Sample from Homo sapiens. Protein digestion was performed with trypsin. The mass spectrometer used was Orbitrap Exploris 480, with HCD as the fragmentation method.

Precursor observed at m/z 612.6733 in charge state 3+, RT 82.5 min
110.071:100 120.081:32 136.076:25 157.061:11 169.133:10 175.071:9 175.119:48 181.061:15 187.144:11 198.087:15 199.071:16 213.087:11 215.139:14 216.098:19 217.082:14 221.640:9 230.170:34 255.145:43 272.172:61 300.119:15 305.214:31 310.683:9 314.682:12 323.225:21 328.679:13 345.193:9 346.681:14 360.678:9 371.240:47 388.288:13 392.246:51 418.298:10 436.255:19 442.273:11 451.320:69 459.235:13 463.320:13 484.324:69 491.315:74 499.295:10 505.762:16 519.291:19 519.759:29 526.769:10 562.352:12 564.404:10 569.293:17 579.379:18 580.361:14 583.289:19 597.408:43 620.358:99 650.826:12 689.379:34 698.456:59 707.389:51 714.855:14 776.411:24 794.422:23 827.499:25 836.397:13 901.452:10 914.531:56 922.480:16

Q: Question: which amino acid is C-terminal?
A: Arginine, i.e. R.

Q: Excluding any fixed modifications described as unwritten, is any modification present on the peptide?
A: Yes, list a TMTpro tag on the N-terminus.

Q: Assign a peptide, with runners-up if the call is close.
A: (+304.21)-SVESSQSETLIVPR (prob. 99%)

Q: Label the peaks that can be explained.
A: y1 = 175.119; y2 = 272.172; y3 = 371.240; y4 = 484.324; y5 = 597.408; y6 = 698.456; y7 = 827.499; y8 = 914.531; b1 = 392.246; b2 = 491.315; b3 = 620.358; b4 = 707.389; b5 = 794.422; b6 = 922.480; y2-NH3 = 255.145; b4-H2O = 689.379; b5-H2O = 776.411; a2 = 463.320; internal SS-H2O = 157.061; internal SS = 175.071; internal TL-CO = 187.144; internal SQ-H2O = 198.087; internal ES-H2O = 199.071; internal TL = 215.139; internal SQ = 216.098; internal ES = 217.082; tag ion = 305.214

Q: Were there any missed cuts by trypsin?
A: No missed cleavages.